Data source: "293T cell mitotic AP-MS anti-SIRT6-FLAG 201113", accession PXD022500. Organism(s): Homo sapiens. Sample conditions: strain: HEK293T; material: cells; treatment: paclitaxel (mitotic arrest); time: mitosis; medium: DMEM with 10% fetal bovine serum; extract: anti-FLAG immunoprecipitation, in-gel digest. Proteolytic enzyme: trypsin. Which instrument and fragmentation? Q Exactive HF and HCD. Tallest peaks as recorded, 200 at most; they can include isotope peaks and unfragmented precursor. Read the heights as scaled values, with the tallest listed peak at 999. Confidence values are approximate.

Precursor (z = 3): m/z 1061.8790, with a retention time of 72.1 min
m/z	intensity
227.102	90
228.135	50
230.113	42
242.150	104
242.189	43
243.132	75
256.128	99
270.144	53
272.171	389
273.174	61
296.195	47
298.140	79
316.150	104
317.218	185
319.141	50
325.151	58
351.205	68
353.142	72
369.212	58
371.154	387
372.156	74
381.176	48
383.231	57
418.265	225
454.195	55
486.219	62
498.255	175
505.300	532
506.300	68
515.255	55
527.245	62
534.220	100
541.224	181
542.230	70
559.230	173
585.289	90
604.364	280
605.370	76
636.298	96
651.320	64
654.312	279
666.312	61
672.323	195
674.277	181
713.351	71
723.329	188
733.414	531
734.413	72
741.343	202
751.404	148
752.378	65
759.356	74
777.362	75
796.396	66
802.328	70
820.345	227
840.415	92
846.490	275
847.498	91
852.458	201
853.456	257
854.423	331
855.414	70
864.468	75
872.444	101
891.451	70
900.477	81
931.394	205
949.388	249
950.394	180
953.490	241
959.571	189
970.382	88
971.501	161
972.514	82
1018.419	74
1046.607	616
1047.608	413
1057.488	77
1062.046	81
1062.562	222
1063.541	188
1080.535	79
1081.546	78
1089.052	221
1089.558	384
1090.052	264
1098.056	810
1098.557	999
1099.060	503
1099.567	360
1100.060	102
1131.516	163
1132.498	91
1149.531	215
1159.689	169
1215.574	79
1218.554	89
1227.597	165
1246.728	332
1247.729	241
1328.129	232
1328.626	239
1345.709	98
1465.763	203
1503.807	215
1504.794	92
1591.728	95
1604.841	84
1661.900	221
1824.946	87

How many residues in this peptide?
Number of residues: 31.

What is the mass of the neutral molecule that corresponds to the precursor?
In daltons, 3182.615, from (m/z − 1.00728) × 3.

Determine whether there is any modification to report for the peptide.
The answer is no.

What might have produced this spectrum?
SVESSSISLVPGTDYGTQESISLLEVSTLGK
Probability: 0.99

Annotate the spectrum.
TQ internal = 230.113, LE internal = 243.132, PGT internal = 256.128, b3-18 = 298.140, b3 = 316.150, y3 = 317.218, PGTD internal = 371.154, PGTD internal isotope = 372.156, y4 = 418.265, y5 = 505.300, y5 isotope = 506.300, PGTDY internal = 534.220, b6-18 = 559.230, y6 = 604.364, y6 isotope = 605.370, b7-18 = 672.323, y7 = 733.414, y7 isotope = 734.413, b8-18 = 759.356, b8 = 777.362, y8 = 846.490, y8 isotope = 847.498, b9-18 = 872.444, y9 = 959.571, b10-18 = 971.501, y10 = 1046.607, y10 isotope = 1047.608, y21-18^2 = 1089.052, y21-18^2 isotope = 1089.558, y21-18^2 2nd isotope = 1090.052, y21^2 = 1098.056, y21^2 isotope = 1098.557, y21^2 2nd isotope = 1099.060, y21^2 3rd isotope = 1099.567, y11 = 1159.689, y12 = 1246.728, y12 isotope = 1247.729, y14 = 1503.807, y16 = 1661.900, y17 = 1824.946